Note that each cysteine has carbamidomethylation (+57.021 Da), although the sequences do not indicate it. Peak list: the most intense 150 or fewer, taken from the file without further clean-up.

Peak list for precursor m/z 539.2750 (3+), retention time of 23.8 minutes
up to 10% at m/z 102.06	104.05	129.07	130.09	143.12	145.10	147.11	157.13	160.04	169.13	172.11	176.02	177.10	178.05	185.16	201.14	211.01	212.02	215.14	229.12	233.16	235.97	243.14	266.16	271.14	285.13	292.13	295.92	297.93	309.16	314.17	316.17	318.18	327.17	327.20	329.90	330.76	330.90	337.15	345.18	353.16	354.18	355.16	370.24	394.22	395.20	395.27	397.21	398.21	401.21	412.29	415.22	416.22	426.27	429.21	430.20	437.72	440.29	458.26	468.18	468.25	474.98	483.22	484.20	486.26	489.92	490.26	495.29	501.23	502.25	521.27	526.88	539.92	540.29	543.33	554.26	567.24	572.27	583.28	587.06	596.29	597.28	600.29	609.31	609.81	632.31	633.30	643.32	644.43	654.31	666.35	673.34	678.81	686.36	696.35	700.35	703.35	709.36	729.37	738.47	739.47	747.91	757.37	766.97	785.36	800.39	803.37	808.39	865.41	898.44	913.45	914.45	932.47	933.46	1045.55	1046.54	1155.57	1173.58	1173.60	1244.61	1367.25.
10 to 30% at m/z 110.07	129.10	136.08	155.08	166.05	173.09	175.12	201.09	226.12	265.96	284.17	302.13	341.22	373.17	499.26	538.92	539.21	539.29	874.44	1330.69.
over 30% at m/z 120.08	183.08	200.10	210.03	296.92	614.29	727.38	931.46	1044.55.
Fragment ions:
147.11 y1
284.17 y2
499.26 y4
614.29 y5
727.38 y6
874.44 y7
437.72 y7^2
931.46 y8
1044.55 y9
1173.60 y10
673.34 y12^2
200.10 b2
271.14 b3
572.27 b6
129.10 y1-18
130.09 y1-17
266.16 y2-18
394.22 y3-18
395.20 y3-17
709.36 y6-18
429.21 y7-17^2
913.45 y8-18
1155.57 y10-18
700.35 y13-17^2
183.08 b2-17
354.18 b4-18
355.16 b4-17
554.26 b6-18
172.11 a2
145.10 int AT-28
155.08 int AT-18
173.09 int AT
201.09 int AE
215.14 int EL-28
229.12 int ID
243.14 int EL
302.13 int TAE
314.17 int AEL
318.18 int LGF
353.16 int SQH
373.17 int ATAE
415.22 int TAEL
468.18 int DSQH
102.06 Imm-E
110.07 Imm-H
120.08 Imm-F
914.45 y8-18+i
932.47 y8+i
1045.55 y9+i
ID: AQATAELGFIDSQHK - confident, 99%
Precursor error: +1.8 ppm
From protein: Calponin domain containing protein (ACA1_109720, L8HKT1)
Observed mass: 1614.803 Da

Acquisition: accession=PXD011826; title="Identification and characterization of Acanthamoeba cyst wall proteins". Species of origin: Acanthamoeba castellanii str. Neff. Experimental condition: strain: Neff; material: purified mature cyst walls. Digestion enzyme: trypsin.